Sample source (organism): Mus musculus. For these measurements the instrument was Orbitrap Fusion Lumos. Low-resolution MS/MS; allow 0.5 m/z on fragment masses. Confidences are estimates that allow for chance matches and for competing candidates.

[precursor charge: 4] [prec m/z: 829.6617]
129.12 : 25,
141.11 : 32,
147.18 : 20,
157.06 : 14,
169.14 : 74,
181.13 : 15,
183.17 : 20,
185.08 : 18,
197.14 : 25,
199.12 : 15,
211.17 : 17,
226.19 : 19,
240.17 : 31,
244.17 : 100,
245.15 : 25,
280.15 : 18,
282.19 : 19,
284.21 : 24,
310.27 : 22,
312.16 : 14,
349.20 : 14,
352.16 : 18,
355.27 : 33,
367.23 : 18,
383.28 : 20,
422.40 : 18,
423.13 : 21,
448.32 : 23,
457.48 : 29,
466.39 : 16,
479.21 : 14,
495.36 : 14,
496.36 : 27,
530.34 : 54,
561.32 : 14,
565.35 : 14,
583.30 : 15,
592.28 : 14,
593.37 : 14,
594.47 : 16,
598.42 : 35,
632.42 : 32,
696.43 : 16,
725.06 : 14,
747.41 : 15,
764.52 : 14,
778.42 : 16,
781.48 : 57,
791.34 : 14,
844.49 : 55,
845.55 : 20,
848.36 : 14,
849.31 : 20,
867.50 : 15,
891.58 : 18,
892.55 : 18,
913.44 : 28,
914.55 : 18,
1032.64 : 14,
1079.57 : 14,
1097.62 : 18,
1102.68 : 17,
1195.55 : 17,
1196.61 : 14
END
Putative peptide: no peptide assigned
Precursor neutral mass: 3314.618 Da